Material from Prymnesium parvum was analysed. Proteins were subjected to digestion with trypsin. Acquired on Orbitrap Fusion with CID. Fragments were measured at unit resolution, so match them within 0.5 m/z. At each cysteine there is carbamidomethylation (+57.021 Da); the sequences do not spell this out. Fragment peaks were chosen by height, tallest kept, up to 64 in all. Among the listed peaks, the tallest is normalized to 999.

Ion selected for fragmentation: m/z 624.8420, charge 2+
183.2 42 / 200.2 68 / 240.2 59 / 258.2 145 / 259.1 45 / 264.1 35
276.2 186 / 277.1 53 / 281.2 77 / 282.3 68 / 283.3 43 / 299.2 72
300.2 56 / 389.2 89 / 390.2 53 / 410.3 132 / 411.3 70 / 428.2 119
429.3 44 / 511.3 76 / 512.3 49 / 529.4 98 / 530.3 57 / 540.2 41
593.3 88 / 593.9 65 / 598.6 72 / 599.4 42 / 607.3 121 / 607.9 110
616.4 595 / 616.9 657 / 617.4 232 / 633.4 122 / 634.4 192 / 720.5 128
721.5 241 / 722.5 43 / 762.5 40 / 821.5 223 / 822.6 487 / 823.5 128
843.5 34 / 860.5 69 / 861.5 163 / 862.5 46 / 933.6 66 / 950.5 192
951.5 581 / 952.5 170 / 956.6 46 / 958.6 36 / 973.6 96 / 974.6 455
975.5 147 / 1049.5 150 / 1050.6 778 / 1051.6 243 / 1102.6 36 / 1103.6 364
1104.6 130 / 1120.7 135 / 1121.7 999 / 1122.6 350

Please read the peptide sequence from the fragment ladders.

Precursor (2+) at m/z 624.8420: neutral mass 1247.669 Da.

y ions, from the C-terminus, starting at water plus a proton (19.018):
y2 276.2: +257.2 = possibly A + W, or C(+57.02) + P, or E + K/Q, or R + T
y3 389.2: +113.0 = L/I
y5 633.4: +244.2 = possibly D + E, or F + P, or L/I + M, or M(+15.99) + P
y6 720.5: +87.1 = S
y7 821.5: +101.0 = T
y8 950.5: +129.0 = E
y9 1049.5: +99.0 = V
y10 1120.7: +71.2 = A
Intact peptide (MH+) less the final y ion: 128.0 = K/Q

b series read N-terminus first; origin at a proton (1.007):
b2 200.2: +199.2 = possibly A + K/Q
b3 299.2: +99.0 = V
b4 428.2: +129.0 = E
b5 529.4: +101.2 = T
b? 860.5: +331.1 = a stretch that the mass alone does not identify
b? 973.6: +113.1 = L/I
The last b ion falls 257.1 short of MH+ minus water, which corresponds to possibly A + W, or C(+57.02) + P, or E + K/Q, or R + T

The steps fix (K/Q)AVETS{244.2}L{257.2}, where a mass stands for residues that they leave open. Leu and Ile weigh the same, so both are written L.

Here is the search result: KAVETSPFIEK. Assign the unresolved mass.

PF weighs 244.121, for the gap of 244.2.
EK weighs 257.138, for the gap of 257.2.
The whole peptide comes to 1247.676 Da, against 1247.669 measured.

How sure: 99%
Marked peaks: 183.2 (b2-NH3), 200.2 (b2), 258.2 (y2-H2O), 276.2 (y2), 281.2 (b3-H2O), 299.2 (b3), 389.2 (y3), 410.3 (b4-H2O), 428.2 (b4), 429.3 (b4+i), 511.3 (b5-H2O), 529.4 (b5), 633.4 (y5), 720.5 (y6), 821.5 (y7), 843.5 (b8-NH3), 860.5 (b8), 933.6 (y8-NH3), 950.5 (y8), 956.6 (b9-NH3), 973.6 (b9), 1049.5 (y9), 1103.6 (y10-NH3), 1104.6 (y10-NH3+i), 1120.7 (y10)